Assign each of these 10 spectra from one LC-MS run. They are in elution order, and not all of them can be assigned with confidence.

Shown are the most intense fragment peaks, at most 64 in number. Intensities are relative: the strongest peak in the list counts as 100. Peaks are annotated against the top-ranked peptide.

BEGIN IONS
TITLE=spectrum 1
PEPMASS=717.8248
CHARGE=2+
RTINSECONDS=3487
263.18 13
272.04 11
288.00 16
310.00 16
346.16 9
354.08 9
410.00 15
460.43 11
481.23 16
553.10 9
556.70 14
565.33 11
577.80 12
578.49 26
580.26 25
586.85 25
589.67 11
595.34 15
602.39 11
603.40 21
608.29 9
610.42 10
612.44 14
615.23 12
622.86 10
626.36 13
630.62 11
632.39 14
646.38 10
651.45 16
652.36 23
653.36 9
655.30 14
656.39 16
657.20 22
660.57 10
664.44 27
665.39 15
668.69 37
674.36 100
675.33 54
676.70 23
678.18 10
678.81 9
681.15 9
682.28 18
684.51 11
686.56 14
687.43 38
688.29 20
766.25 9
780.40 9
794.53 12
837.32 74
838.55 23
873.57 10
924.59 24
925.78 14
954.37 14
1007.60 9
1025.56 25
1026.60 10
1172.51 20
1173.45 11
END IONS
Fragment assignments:
m/z 837.32: y7
m/z 586.85: y10++
m/z 1025.56: y9
m/z 580.26: y4
m/z 924.59: y8
m/z 652.36: y11++
m/z 1172.51: y10
m/z 481.23: y3
m/z 310.00: y2
m/z 651.45: y5
m/z 410.00: b3
m/z 954.37: b9
m/z 655.30: b6
m/z 925.78: y8 isotope
m/z 263.18: b2
m/z 1173.45: y10 isotope
m/z 1026.60: y9 isotope
m/z 766.25: b7-H2O
m/z 780.40: y6
Interpretation: MMM[+15.9949]TSGEAVK[+43.0058]YK (85%)

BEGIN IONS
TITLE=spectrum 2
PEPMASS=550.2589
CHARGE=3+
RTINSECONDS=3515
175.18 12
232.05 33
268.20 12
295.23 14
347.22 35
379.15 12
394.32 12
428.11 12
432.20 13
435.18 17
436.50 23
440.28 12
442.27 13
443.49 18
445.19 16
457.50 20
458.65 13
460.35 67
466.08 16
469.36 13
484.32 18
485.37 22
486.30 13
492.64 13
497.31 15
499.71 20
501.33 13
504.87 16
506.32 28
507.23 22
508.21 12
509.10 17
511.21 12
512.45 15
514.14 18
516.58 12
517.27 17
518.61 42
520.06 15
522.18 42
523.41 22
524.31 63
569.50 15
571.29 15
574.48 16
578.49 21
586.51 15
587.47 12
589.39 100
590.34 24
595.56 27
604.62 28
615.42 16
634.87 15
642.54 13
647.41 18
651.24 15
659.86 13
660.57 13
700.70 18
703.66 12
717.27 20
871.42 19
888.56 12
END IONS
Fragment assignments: no ion series assigned
Interpretation: no peptide assigned

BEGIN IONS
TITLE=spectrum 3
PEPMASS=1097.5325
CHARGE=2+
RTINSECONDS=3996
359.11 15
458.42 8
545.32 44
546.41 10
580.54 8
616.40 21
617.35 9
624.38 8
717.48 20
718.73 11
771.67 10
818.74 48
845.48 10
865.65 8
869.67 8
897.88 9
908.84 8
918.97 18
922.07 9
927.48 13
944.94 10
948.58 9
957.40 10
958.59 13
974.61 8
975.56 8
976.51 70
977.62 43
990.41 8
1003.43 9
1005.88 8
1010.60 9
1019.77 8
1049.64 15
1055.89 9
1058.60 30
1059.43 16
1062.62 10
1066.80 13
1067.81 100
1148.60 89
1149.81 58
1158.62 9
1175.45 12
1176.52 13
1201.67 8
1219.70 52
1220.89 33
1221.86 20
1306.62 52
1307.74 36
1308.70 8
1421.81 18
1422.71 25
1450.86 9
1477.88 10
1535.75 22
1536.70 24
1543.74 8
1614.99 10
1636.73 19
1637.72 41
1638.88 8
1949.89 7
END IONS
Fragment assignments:
m/z 1148.60: y12
m/z 976.51: y10
m/z 1306.62: y14
m/z 1219.70: y13
m/z 818.74: y17++
m/z 545.32: y5
m/z 977.62: y10 isotope
m/z 1307.74: y14 isotope
m/z 1220.89: y13 isotope
m/z 1536.70: y16 isotope
m/z 1535.75: y16
m/z 616.40: y6
m/z 717.48: y7
m/z 1636.73: y17
m/z 1421.81: y15
m/z 359.11: y3 or a4
m/z 958.59: y10-H2O
m/z 957.40: b9-H2O
m/z 617.35: y6 isotope
m/z 1010.60: b21++
m/z 975.56: b9
m/z 458.42: y4
m/z 1201.67: y13-H2O
m/z 974.61: y20-H2O++
Interpretation: EVASK[+43.0058]TNDSAGDGTTTASVLAR (85%)

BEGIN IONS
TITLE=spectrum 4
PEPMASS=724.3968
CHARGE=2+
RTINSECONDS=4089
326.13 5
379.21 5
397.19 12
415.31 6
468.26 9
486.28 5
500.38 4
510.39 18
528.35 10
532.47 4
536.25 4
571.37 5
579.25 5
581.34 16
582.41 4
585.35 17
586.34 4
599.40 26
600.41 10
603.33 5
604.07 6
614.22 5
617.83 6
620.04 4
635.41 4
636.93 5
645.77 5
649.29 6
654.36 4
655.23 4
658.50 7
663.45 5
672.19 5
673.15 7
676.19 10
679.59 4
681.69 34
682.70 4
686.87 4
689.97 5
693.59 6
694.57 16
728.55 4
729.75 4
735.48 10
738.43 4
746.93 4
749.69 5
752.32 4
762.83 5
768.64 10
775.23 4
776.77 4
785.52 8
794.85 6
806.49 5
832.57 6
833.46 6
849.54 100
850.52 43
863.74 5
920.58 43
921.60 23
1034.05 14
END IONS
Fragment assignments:
m/z 849.54: y7
m/z 920.58: y8
m/z 850.52: y7 isotope
m/z 599.40: b6
m/z 921.60: y8 isotope
m/z 510.39: b5-H2O
m/z 581.34: b6-H2O
m/z 397.19: b4-H2O
m/z 528.35: b5
m/z 735.48: y6-NH3
m/z 600.41: b6 isotope
m/z 832.57: y7-NH3
m/z 415.31: b4
m/z 571.37: a6
m/z 582.41: b6-H2O isotope
m/z 500.38: a5
Interpretation: EITALAPSSM[+15.9949]K[+43.0058]IK (35%) / EITALAPSSM[+15.9949]KIK[+43.0058] (5%)

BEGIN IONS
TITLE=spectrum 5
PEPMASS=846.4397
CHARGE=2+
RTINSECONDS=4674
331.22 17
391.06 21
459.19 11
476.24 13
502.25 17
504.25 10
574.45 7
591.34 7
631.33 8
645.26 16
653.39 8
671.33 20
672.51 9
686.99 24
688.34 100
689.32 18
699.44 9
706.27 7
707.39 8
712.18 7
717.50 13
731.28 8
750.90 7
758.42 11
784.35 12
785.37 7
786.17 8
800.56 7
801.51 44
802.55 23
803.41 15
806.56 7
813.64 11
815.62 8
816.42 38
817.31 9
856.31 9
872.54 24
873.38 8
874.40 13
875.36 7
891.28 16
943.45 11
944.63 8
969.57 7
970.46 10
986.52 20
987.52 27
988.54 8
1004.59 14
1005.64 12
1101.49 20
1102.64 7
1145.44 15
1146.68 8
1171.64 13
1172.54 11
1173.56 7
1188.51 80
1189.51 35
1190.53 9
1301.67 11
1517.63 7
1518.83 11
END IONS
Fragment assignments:
m/z 688.34: y6
m/z 1188.51: y11
m/z 801.51: y7
m/z 1189.51: y11 isotope
m/z 987.52: b9-NH3
m/z 872.54: y8
m/z 802.55: y7 isotope
m/z 391.06: b3
m/z 671.33: y6-NH3
m/z 986.52: y9
m/z 1101.49: y10
m/z 502.25: y4
m/z 331.22: y3
m/z 891.28: b8
m/z 1004.59: b9
m/z 1171.64: y11-NH3
m/z 874.40: b8-NH3
m/z 476.24: a4
m/z 1005.64: b9 isotope
m/z 784.35: y7-NH3
m/z 1301.67: y12
m/z 504.25: b4
m/z 672.51: y6-NH3 isotope
m/z 988.54: b9-NH3 isotope
m/z 631.33: y5
m/z 1517.63: b14
m/z 785.37: y7-NH3 isotope
m/z 706.27: b6
m/z 591.34: b5
m/z 1102.64: y10 isotope
m/z 875.36: b8-NH3 isotope
m/z 969.57: y9-NH3
m/z 574.45: b5-NH3
Interpretation: YLNISDNALGEK[+43.0058]GVR (90%)

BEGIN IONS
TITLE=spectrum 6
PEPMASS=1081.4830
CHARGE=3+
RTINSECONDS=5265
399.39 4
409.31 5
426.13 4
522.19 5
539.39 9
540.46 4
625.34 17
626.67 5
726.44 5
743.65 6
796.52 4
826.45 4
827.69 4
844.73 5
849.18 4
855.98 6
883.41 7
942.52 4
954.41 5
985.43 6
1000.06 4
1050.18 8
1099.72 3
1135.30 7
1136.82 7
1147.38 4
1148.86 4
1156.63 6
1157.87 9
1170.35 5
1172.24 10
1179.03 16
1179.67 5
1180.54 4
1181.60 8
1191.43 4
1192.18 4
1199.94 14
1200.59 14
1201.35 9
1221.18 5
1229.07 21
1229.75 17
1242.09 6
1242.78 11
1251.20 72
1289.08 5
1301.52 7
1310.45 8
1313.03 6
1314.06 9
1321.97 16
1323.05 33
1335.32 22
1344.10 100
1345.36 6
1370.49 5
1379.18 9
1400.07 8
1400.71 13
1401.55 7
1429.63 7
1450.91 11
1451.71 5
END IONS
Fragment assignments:
m/z 625.34: y6
m/z 1199.94: y23++
m/z 1450.91: y27++
m/z 539.39: b5-H2O
m/z 1400.07: y26++
m/z 883.41: y8
m/z 1156.63: y22++
m/z 954.41: y9
m/z 726.44: b6-NH3
m/z 849.18: y16++
m/z 796.52: y7
m/z 426.13: b4-H2O
m/z 540.46: b5-H2O isotope
m/z 826.45: b7-H2O
Interpretation: DNLTLWTSDNAEEGGDEIKEAASK[+43.0058]PEGEGH (40%)

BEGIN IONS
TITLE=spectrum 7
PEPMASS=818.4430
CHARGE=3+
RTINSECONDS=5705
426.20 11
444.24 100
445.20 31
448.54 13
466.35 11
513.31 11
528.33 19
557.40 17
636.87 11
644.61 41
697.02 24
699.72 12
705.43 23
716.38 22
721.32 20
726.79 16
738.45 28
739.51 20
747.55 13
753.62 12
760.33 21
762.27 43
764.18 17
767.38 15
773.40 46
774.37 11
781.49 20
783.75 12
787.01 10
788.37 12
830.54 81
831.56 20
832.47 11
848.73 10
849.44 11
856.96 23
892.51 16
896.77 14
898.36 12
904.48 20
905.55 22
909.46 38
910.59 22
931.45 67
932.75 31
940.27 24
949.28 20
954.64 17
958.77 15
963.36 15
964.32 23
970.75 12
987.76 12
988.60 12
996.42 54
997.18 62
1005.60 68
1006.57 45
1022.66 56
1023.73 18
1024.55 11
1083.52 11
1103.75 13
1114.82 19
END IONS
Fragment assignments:
m/z 444.24: y4
m/z 830.54: y8
m/z 1005.60: b19++
m/z 931.45: y9
m/z 1022.66: b9
m/z 773.40: y7
m/z 762.27: b14++
m/z 644.61: y6
m/z 909.46: b8
m/z 445.20: y4 isotope
m/z 738.45: b7
m/z 705.43: b13++
m/z 910.59: b8 isotope
m/z 905.55: b17++
m/z 716.38: y14++
m/z 949.28: b18++
m/z 831.56: y8 isotope
m/z 528.33: b5
m/z 1023.73: b9 isotope
m/z 557.40: y5
m/z 892.51: b8-NH3
m/z 1103.75: b21++
m/z 774.37: y7 isotope
Interpretation: LLEGDPLK[+43.0058]IDQSGLTGESLPVTK (90%)

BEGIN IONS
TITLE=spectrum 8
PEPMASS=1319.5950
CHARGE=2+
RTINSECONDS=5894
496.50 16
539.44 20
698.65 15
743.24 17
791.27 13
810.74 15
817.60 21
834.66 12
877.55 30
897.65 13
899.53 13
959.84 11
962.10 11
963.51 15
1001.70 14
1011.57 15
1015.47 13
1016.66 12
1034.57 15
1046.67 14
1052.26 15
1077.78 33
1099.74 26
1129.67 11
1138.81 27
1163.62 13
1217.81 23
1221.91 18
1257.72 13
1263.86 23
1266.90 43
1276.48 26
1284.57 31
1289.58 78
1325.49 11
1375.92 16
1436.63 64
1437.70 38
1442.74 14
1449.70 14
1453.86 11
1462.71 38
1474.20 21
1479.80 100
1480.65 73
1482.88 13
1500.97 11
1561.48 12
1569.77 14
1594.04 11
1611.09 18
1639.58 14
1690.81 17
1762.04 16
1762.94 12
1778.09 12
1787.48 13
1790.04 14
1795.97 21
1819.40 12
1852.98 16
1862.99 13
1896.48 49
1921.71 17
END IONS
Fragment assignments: no ion series assigned
Interpretation: unidentified

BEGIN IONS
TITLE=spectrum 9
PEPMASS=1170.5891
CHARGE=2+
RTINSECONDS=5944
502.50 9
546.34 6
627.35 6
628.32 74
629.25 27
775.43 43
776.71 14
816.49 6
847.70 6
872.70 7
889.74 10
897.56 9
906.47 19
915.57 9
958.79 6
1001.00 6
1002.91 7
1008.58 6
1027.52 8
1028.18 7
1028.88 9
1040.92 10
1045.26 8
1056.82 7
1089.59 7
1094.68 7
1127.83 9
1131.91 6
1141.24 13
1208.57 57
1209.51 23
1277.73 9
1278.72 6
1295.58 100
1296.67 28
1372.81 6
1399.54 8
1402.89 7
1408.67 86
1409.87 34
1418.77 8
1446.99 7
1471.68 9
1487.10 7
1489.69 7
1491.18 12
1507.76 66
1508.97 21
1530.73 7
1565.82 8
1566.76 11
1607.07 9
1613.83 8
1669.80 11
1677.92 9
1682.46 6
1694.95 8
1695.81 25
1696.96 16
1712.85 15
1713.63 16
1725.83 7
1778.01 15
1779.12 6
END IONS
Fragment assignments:
m/z 1295.58: y13
m/z 1408.67: y14
m/z 628.32: y6
m/z 1507.76: y15
m/z 1208.57: y12
m/z 775.43: y7
m/z 1409.87: y14 isotope
m/z 1296.67: y13 isotope
m/z 629.25: y6 isotope
m/z 1695.81: b16-NH3
m/z 1209.51: y12 isotope
m/z 906.47: y8
m/z 1696.96: b16-NH3 isotope
m/z 1778.01: y18
m/z 1712.85: b16
m/z 889.74: y18++
m/z 915.57: b8-NH3
m/z 1565.82: b15
m/z 1694.95: b16-H2O
m/z 1489.69: y15-H2O
m/z 1094.68: y10
m/z 816.49: b7-NH3
m/z 1779.12: y18 isotope
m/z 546.34: b4-NH3
Interpretation: K[+43.0058]DLYGNVVLSGGSTMFPGIADR (75%) / [+43.0058]-KDLYGNVVLSGGSTMFPGIADR (10%)

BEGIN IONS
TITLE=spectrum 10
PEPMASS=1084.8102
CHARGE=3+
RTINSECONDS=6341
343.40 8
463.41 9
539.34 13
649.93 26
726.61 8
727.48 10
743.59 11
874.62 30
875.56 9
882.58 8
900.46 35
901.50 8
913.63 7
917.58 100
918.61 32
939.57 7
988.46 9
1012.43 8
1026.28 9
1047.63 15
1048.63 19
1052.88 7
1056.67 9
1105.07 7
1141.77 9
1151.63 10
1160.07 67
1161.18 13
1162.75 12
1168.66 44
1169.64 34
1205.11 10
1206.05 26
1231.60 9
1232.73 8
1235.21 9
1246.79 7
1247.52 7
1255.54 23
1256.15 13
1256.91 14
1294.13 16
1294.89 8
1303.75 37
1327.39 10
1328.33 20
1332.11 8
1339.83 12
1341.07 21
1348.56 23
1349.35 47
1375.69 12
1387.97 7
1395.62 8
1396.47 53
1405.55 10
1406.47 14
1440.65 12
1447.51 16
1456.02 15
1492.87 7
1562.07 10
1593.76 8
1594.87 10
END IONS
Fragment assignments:
m/z 917.58: y9
m/z 1168.66: b21++
m/z 900.46: y9-NH3
m/z 918.61: y9 isotope
m/z 1255.54: y24++
m/z 1348.56: y25++
m/z 1047.63: y20++
m/z 1456.02: y27++
m/z 539.34: b5-H2O
m/z 1375.69: b12
m/z 743.59: b6
m/z 1405.55: y26++
m/z 1205.11: y23++
m/z 463.41: y5
m/z 1231.60: y12
m/z 988.46: y10
m/z 343.40: b3
m/z 901.50: y9-NH3 isotope
m/z 1395.62: b25++
m/z 1232.73: y12 isotope
m/z 939.57: y18++
m/z 913.63: b8-H2O
Interpretation: DNLTLWTSDISEDAAEEMKDAPK[+43.0058]GESGDGQ (30%)

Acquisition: Species listed for the study: Triticum aestivum and [Pennisetum] glaucum subsp. monodii. Comparative physiological and proteomic study of drought stress responses in drought-tolerant and susceptible genotypes of pearl millet (843-22B, ICTP8203) and wheat (White Fife, TRI 5630). Roots, leaves and seeds were collected from well-watered control and drought-stressed plants with four biological replicates per condition to define stay-green and senescence proteome signatures. Recorded for this sample: extract: total protein, SDS-PAGE pre-fractionated, in-gel tryptic digest. Proteins were subjected to digestion with trypsin. Peptides were fragmented with CID and the spectra were recorded on LTQ Orbitrap Elite. The fragment scans are low resolution (about ±0.5 m/z).